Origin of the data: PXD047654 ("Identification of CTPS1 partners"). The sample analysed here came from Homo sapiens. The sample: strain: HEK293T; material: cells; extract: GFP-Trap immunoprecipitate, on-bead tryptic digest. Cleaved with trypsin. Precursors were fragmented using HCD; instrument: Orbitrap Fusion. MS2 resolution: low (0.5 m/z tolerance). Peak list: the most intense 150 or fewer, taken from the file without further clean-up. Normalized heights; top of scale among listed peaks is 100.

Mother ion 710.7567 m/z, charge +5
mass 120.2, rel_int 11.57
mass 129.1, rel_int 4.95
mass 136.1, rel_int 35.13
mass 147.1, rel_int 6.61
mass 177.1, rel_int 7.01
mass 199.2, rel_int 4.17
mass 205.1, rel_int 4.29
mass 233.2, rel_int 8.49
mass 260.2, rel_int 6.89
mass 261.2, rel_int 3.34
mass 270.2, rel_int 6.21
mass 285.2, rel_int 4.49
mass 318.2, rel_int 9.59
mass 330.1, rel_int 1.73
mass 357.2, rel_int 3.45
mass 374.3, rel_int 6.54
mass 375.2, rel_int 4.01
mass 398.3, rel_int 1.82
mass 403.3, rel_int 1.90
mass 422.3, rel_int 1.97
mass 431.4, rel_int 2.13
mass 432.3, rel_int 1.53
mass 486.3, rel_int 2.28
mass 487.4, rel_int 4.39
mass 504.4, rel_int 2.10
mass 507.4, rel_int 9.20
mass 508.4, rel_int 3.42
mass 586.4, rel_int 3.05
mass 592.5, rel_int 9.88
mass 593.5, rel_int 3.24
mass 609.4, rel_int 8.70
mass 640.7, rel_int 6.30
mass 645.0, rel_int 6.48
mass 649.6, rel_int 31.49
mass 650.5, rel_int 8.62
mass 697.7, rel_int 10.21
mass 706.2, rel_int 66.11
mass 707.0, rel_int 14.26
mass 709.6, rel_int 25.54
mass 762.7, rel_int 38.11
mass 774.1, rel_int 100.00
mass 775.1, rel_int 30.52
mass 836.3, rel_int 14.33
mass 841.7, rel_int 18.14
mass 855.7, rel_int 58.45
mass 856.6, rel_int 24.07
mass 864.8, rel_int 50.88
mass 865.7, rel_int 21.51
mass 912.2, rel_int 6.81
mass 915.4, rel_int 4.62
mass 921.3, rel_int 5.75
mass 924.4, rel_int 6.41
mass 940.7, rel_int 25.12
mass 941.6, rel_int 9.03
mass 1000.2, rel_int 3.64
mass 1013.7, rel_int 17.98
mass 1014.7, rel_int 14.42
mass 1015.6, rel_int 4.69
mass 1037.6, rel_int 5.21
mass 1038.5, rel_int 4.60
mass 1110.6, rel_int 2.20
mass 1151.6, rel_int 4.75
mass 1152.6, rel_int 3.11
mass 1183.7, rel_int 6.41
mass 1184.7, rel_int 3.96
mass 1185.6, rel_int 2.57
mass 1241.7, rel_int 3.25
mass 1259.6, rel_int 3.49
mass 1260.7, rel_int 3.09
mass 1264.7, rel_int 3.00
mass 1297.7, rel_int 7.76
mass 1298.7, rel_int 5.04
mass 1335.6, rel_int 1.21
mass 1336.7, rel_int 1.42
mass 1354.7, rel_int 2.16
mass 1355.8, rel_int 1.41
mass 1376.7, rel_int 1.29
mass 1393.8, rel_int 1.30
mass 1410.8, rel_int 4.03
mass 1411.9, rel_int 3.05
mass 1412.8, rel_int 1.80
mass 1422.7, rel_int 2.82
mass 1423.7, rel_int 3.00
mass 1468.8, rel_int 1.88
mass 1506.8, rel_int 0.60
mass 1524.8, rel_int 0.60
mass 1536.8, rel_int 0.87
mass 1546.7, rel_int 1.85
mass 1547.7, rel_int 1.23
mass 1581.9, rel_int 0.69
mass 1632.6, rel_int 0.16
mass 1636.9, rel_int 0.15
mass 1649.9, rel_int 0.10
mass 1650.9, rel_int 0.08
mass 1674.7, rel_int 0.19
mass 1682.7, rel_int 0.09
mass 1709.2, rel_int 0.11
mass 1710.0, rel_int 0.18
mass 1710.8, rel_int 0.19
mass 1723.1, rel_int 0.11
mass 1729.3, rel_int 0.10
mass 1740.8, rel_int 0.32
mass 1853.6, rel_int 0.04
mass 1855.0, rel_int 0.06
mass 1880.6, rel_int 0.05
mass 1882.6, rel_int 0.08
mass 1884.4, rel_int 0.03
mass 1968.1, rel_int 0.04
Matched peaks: 374.3 y3, 507.4 y8^2+, 1183.7 y10, 592.5 y10^2+, 1297.7 y11, 649.6 y11^2+, 1410.8 y12, 706.2 y12^2+, 762.7 y13^2+, 836.3 y14^2+, 864.8 y15^2+, 921.3 y16^2+, 504.4 b5, 609.4 b11^2+, 645.0 b12^2+, 774.1 b14^2+, 855.7 b15^2+, 940.7 b17^2+, 129.1 y1-H2O, 270.2 b3-H2O, 486.3 b5-H2O, 1013.7 y8 or b18^2+, 120.2 immonium F, 136.1 immonium Y, 1184.7 y10 isotope, 1298.7 y11 isotope, 1411.9 y12 isotope
ID: SSLSEKGRQEDAEEYLGFILNGLHEEMLNLK, 99%
Formula: C154H245N41O53S
Calculated monoisotopic mass: 3548.7457 Da
Intensity explained: 60%
Bond coverage: 13 of 30
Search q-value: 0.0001
Observed mass: 3548.747 Da